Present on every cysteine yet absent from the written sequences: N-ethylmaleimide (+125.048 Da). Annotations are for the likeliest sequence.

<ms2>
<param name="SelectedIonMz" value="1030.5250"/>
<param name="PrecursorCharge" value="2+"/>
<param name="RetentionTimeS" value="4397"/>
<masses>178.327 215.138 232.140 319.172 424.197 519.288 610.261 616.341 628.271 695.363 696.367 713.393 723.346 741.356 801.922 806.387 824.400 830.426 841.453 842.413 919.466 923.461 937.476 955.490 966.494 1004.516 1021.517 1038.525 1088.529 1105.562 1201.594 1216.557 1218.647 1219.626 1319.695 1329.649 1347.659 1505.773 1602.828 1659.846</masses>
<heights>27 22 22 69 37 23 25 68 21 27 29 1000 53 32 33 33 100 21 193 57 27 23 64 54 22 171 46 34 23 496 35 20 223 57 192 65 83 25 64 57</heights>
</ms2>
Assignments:
232.14,y2+ +GR
319.17,y3+ +S
519.29,y5+ +SI
616.34,y6+ +P
713.39,y7+ +P
841.45,y8+ +Q
1004.52,y9+ +Y
1105.56,y10+ +T
1218.65,y11+ +I
1319.70,y12+ +T
1505.77,y13+ +W
1602.83,y14+ +P
801.92,y14++
1659.85,y15+ +G
830.43,y15++
923.46,y17++ +GE
215.14,b2+ +LT
741.36,b7+
955.49,b9+ +TI
1347.66,b12+ +TYQ
696.37,y7-NH3+
1088.53,y10-NH3+
723.35,b7-H2O+
824.40,b8-H2O+
937.48,b9-H2O+
1038.53,b10-H2O+
1201.59,b11-H2O+
1329.65,b12-H2O+
1021.52,p-H2O++
Putative IDs:
1. LTGEGPWTITYQPPSISGR (confidence 0.99)
Chemical formula: C93H142N24O29; Calculated monoisotopic mass: 2059.0375 Da; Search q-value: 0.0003; Organism: Rhodotorula toruloides; Order not fixed by the main ion series: L1-T2, G3-E4, S15-I16, G18-R19

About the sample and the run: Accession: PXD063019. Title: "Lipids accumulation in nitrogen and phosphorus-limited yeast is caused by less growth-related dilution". Species listed for the study: Yarrowia lipolytica and Rhodotorula toruloides. Recorded for this sample: strain: IFO0880; material: cells; method: label-free data-dependent acquisition, Orbitrap Fusion Lumos. The protease here was trypsin. Precursors were fragmented using HCD.